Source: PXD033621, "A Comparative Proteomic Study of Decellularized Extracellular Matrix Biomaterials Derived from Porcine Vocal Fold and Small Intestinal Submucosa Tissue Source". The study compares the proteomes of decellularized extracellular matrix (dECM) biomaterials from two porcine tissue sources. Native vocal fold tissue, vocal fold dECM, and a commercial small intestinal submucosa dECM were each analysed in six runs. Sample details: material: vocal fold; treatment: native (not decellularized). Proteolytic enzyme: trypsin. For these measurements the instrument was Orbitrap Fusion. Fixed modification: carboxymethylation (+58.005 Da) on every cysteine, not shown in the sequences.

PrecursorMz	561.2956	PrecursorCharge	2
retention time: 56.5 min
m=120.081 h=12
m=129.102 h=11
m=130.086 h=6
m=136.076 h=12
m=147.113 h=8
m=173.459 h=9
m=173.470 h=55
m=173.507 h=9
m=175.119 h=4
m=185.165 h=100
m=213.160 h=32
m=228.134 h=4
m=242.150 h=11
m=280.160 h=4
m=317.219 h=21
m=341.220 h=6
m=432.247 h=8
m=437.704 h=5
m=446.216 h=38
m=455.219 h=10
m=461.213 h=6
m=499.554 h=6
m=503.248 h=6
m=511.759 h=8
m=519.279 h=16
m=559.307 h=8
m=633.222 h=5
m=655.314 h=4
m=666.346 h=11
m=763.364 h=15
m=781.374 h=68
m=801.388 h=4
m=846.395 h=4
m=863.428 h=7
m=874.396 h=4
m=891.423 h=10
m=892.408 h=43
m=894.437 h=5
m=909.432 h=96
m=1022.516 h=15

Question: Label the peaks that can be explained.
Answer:
120.081,immonium F
129.102,y1-H2O
130.086,y1-NH3
147.113,y1
185.165,a2
213.160,b2
242.150,internal LQ
317.219,y3
341.220,b3
432.247,y4
446.216,y8-H2O 2+
455.219,y8 2+
503.248,y9-NH3 2+
511.759,y9 2+
519.279,y5
666.346,y6
763.364,y7-H2O
781.374,y7
891.423,y8-H2O
892.408,y8-NH3
909.432,y8
1022.516,y9

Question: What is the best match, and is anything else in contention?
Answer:
* VLQS[Formyl]FSDGLK	0.90

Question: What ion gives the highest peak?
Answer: m/z 185.165 is due to a2, that is, the first 2 residues (VL), charge 1+, minus CO.

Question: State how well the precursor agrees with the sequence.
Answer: Error in ppm: +0.2 (calculated m/z 561.2955).